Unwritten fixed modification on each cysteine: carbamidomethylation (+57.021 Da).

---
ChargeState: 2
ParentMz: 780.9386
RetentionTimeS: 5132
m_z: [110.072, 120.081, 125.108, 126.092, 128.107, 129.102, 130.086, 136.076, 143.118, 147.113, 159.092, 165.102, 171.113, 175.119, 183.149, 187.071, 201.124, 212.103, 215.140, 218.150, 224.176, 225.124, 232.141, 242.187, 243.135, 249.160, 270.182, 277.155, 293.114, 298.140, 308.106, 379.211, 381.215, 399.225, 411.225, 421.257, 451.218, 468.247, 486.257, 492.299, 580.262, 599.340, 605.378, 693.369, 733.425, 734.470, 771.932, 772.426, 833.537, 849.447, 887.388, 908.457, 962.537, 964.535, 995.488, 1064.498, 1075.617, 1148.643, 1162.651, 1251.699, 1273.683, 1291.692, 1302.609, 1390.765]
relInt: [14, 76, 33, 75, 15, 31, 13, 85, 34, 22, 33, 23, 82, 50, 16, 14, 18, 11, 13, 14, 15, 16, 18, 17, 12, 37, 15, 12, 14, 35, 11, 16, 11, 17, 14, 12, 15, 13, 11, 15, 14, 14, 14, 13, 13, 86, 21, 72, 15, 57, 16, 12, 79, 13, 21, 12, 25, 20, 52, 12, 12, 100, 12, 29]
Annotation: 175.119 [y1]; 421.257 [y3]; 492.299 [y4]; 605.378 [y5]; 849.447 [y7]; 962.537 [y8]; 1075.617 [y9]; 1162.651 [y10]; 1291.692 [y11]; 1390.765 [y12]; 171.113 [b1]; 270.182 [b2]; 399.225 [b3]; 486.257 [b4]; 599.340 [b5]; 1273.683 [y11-H2O]; 381.215 [b3-H2O]; 468.247 [b4-H2O]; 143.118 [a1]; 242.187 [a2]; 771.932 [parent-H2O++]; 772.426 [parent-NH3++]; 201.124 [int. SL]; 215.140 [int. EL-CO]; 225.124 [int. EL-H2O]; 243.135 [int. EL]; 120.081 [imm(F)]
Match: [Acetyl]-KVESLLDELAFVR
Reliability: fairly high
Close rivals: none close
Theoretical neutral mass: 1559.8559 Da
Error: +4.3 ppm
Explained intensity: 51%
Bond coverage: 10 of 12
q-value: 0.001
Measured neutral mass: 1559.863 Da
Order taken from the database: D7-E8, F11-V12

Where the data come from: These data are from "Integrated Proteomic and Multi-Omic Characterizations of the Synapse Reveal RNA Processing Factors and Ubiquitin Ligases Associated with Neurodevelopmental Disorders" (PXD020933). Organisms in this study: Homo sapiens and Mus musculus. Recorded for this sample: strain: hiPSC-derived induced neurons; material: induced neurons; time: 3 weeks; extract: postsynaptic density fraction. The protease here was trypsin. Spectra were acquired by HCD fragmentation; the instrument was Q Exactive.